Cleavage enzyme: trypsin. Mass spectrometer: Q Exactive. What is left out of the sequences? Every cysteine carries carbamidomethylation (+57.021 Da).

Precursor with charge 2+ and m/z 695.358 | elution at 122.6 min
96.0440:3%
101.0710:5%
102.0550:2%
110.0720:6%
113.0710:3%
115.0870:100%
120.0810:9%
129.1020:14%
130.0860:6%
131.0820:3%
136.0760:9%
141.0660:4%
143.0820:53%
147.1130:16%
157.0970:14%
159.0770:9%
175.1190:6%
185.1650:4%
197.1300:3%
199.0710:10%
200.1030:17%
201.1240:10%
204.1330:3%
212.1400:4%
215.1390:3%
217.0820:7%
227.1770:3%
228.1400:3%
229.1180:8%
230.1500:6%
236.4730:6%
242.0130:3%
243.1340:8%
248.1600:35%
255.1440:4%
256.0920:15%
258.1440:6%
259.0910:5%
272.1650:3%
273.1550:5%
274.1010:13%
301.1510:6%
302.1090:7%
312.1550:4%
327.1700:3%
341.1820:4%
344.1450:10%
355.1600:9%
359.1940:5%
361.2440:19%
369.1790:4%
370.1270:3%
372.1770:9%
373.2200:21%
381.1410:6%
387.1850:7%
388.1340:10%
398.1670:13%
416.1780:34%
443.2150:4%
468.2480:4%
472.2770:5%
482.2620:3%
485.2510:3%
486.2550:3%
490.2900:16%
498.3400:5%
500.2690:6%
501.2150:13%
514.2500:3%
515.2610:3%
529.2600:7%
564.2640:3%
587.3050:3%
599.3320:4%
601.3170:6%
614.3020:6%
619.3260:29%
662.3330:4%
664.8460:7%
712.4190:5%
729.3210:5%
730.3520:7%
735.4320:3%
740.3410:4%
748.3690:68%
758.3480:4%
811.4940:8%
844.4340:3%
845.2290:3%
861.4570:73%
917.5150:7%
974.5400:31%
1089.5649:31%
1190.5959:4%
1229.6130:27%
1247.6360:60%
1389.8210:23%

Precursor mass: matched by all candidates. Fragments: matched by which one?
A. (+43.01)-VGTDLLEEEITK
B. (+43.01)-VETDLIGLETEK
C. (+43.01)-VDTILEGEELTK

Answer: A

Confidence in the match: 90%
Fragment assignments: [(147.1130, "y1"), (248.1600, "y2"), (361.2440, "y3"), (490.2900, "y4"), (619.3260, "y5"), (748.3690, "y6"), (861.4570, "y7"), (974.5400, "y8"), (1089.5649, "y9"), (1247.6360, "y11"), (143.0820, "b1"), (200.1030, "b2"), (301.1510, "b3"), (416.1780, "b4"), (529.2600, "b5"), (129.1020, "y1-H2O"), (130.0860, "y1-NH3"), (230.1500, "y2-H2O"), (472.2770, "y4-H2O"), (601.3170, "y5-H2O"), (844.4340, "y7-NH3"), (587.3050, "y10-NH3++"), (1229.6130, "y11-H2O"), (398.1670, "b4-H2O"), (115.0870, "a1"), (273.1550, "a3"), (131.0820, "internal-GT-CO"), (141.0660, "internal-GT-H2O"), (159.0770, "internal-GT"), (197.1300, "internal-IT-H2O"), (199.0710, "internal-TD-H2O"), (201.1240, "internal-DL-CO"), (215.1390, "internal-IT"), (217.0820, "internal-TD"), (227.1770, "internal-LL"), (229.1180, "internal-DL"), (243.1340, "internal-LE"), (256.0920, "internal-GTD-H2O"), (259.0910, "internal-EE"), (274.1010, "internal-GTD"), (370.1270, "internal-EEE-H2O"), (372.1770, "internal-LEE"), (387.1850, "internal-GTDL"), (388.1340, "internal-EEE"), (501.2150, "internal-LEEE"), (102.0550, "immonium E")]